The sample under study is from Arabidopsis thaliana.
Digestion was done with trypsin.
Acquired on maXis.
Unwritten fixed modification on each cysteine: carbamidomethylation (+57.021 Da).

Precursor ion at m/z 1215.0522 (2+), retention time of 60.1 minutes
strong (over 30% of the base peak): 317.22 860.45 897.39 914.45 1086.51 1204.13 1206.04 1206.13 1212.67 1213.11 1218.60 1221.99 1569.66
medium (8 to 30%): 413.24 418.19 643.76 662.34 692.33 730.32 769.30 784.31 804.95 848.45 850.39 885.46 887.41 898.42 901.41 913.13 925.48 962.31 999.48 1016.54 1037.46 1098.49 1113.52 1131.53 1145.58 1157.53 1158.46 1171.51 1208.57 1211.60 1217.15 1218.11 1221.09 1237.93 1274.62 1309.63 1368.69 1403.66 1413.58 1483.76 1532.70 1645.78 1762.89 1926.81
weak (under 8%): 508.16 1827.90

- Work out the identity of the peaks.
  317.22 -> y3, 508.16 -> b5, 784.31 -> b7, 860.45 -> y8, 897.39 -> b8, 1016.54 -> y10, 1145.58 -> y11, 1157.53 -> y21(2+), 1206.04 -> prec-18(2+), 1274.62 -> y12, 1403.66 -> y13, 1413.58 -> b12, 1532.70 -> y14, 1569.66 -> b14, 1645.78 -> y15, 1926.81 -> b17

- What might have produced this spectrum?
  N[+0.9840]GYGDYLIEEEEGVNDQSVVAK 90%